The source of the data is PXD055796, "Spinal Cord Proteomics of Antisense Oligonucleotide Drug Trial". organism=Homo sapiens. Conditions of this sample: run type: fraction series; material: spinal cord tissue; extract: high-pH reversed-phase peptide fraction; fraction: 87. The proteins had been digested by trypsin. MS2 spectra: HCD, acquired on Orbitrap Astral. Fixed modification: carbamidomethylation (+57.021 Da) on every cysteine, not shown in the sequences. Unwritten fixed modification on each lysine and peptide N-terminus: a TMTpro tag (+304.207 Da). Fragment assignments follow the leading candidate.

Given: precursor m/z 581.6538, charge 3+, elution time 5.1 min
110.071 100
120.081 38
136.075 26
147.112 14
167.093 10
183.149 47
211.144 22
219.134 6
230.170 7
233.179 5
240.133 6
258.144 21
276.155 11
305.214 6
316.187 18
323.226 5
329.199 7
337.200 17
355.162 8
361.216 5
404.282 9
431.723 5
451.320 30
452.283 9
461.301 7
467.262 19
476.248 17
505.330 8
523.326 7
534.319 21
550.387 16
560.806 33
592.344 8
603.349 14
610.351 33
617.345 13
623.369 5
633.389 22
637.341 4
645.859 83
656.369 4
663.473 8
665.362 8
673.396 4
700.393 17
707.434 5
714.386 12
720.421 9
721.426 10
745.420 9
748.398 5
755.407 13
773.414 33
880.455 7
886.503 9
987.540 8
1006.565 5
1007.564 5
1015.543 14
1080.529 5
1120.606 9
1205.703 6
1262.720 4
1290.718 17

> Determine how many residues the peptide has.
Residues: 13.

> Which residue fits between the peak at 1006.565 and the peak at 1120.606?
The difference is 114.041, which corresponds to asparagine (N), residue mass 114.043.

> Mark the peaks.
219.134 = y2 +LS | 316.187 = y3 +P | 673.396 = b3 +RPD | 337.200 = b3 2+ | 1006.565 = b6 +LYG | 1120.606 = b7 +N | 560.806 = b7 2+ | 617.345 = b8 2+ +L | 1290.718 = b9 +G | 645.859 = b9 2+ | 714.386 = b10 2+ +H | 656.369 = b3-NH3 | 637.341 = b9-NH3 2+ | 1262.720 = a9 | 110.071 = imm. H | 136.075 = imm. Y | 305.214 = whole tag | 1007.564 = b6 iso1

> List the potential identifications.
RPDLYGNLGHPLS (99%)

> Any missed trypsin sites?
No missed sites.

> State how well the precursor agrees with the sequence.
The mass error is -2.3 ppm, as the calculated m/z is 581.6551.

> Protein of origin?
Deaminated glutathione amidase (NIT1, Q86X76), residues 315 to 327.